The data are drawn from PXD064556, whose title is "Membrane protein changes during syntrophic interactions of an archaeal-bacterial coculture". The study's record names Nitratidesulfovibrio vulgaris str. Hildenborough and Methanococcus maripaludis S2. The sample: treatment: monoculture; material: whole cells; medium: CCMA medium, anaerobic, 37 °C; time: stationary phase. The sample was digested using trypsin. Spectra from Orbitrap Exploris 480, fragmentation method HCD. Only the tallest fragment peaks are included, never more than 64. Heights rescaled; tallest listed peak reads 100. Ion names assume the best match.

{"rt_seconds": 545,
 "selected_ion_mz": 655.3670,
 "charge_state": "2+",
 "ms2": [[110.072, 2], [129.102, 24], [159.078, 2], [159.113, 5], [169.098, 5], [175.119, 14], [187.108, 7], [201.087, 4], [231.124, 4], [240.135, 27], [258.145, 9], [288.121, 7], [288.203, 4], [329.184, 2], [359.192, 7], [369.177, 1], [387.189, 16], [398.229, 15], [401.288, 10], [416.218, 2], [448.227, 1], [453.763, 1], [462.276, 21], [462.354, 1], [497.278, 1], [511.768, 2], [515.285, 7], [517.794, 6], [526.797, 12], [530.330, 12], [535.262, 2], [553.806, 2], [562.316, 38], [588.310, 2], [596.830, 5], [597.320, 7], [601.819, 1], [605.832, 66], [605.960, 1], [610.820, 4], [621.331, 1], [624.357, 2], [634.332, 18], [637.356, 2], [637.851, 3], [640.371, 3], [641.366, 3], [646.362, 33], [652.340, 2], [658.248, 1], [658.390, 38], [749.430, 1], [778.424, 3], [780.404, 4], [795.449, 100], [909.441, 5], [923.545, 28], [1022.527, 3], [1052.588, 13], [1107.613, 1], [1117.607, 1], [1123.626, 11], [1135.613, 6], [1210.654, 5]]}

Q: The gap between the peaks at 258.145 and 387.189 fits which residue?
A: The spacing comes out at 129.044. That corresponds to glutamate (E), residue mass 129.043.

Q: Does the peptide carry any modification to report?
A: No modifications to list.

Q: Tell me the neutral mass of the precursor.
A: In daltons, 1308.719, from (m/z − 1.00728) × 2.

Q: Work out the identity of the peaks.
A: 175.119 = y1, 288.203 = y2, 401.288 = y3, 530.330 = y4, 658.390 = y5, 795.449 = y6, 398.229 = y6^2, 923.545 = y7, 462.276 = y7^2, 1052.588 = y8, 526.797 = y8^2, 1123.626 = y9, 562.316 = y9^2, 1210.654 = y10, 605.832 = y10^2, 187.108 = b2, 258.145 = b3, 387.189 = b4, 515.285 = b5, 652.340 = b6, 780.404 = b7, 909.441 = b8, 1022.527 = b9, 511.768 = b9^2, 1135.613 = b10, 641.366 = y5-17, 778.424 = y6-17, 453.763 = y7-17^2, 517.794 = y8-18^2, 553.806 = y9-17^2, 596.830 = y10-18^2, 597.320 = y10-17^2, 169.098 = b2-18, 240.135 = b3-18, 369.177 = b4-18, 497.278 = b5-18, 634.332 = b6-18, 1117.607 = b10-18, 159.113 = a2, 359.192 = a4, 1107.613 = a10, 646.362 = p-18^2, 159.078 = int. SA, 201.087 = int. AE, 288.121 = int. SAE, 329.184 = int. AEK, 416.218 = int. SAEK, 110.072 = imm H

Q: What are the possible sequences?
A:
1. VSAEKHQELLR (very strong)

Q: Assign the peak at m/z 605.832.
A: The ion at m/z 605.832 is y10^2, corresponding to the last 10 residues (SAEKHQELLR), charge 2+.

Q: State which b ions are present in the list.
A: b2, b3, b4, b5, b6, b7, b8, b9 and b10.